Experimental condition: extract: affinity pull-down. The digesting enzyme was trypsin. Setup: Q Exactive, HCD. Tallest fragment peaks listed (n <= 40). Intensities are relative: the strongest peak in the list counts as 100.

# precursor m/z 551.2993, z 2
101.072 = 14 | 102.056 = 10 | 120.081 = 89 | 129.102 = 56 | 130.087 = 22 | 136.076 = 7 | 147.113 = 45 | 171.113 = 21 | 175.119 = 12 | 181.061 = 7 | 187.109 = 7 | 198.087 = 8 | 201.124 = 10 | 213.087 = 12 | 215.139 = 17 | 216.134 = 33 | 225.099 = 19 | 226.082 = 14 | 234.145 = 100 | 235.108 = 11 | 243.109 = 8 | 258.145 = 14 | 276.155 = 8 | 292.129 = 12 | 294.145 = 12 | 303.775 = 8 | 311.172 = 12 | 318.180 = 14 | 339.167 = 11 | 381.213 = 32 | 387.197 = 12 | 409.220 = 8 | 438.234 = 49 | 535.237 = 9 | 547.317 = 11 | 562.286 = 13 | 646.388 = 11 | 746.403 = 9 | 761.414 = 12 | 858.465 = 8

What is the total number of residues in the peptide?
10 residues long.

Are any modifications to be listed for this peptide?
No.

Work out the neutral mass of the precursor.
From (m/z − 1.00728) × 2 we get 1100.584 Da.

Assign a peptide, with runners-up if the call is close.
- QNIALSAQEK, confident, 99%

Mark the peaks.
* 101.072 = a1
* 102.056 = imm E
* 129.102 = y1-H2O
* 130.087 = y1-NH3
* 147.113 = y1
* 225.099 = b2-H2O
* 226.082 = b2-NH3
* 243.109 = b2
* 258.145 = y2-H2O
* 276.155 = y2
* 339.167 = b3-NH3
* 409.220 = b4-H2O
* 562.286 = y5
* 746.403 = y7

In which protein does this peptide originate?
Uncharacterized protein DmX (Rbcn-3A, Q24593), residues 2178 to 2187.

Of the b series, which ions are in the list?
b2.

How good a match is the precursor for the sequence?
Theoretical m/z = 551.2986, thus error = +1.3 ppm.

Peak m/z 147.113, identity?
The peak at m/z 147.113 comes from y1, that is, the last residue (K), charge 1+.